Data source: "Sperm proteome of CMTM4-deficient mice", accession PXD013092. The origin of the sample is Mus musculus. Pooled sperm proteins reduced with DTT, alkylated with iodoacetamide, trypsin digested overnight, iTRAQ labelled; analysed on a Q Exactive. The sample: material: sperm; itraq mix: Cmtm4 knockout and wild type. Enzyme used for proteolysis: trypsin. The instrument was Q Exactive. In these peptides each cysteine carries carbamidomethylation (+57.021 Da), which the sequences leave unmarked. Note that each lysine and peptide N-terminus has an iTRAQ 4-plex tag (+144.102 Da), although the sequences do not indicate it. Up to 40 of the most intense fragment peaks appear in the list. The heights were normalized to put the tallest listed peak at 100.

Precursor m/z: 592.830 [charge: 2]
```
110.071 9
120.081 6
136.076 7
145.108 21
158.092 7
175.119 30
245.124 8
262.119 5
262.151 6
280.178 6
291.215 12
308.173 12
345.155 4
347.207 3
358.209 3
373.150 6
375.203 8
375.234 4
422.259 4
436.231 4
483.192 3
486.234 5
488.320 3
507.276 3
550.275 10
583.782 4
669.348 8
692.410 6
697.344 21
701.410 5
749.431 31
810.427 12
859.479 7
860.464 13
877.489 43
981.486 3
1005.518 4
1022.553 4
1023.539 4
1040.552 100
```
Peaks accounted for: 120.081 [Imm-F], 136.076 [Imm-Y], 145.108 [whole tag], 158.092 [y1-NH3+], 175.119 [y1+], 245.124 [y2-NH3+], 262.119 [GGF internal], 262.151 [y2+], 280.178 [a1+], 308.173 [b1+], 358.209 [y3-NH3+], 375.203 [GGFL internal], 375.234 [y3+], 436.231 [b2+], 488.320 [y4+], 550.275 [b4+], 669.348 [a5+], 692.410 [y6+], 697.344 [b5+], 749.431 [y7+], 810.427 [b6+], 859.479 [y8-H2O+], 860.464 [y8-NH3+], 877.489 [y8+]
Hits:
1) YQGGFLISR 0.99
Modified residues: only the fixed ones | Share of listed intensity explained: 62% | Cleavages seen: 8 of 8 | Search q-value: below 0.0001 | Protein's organism: Mus musculus | Residues whose order the peaks leave open: none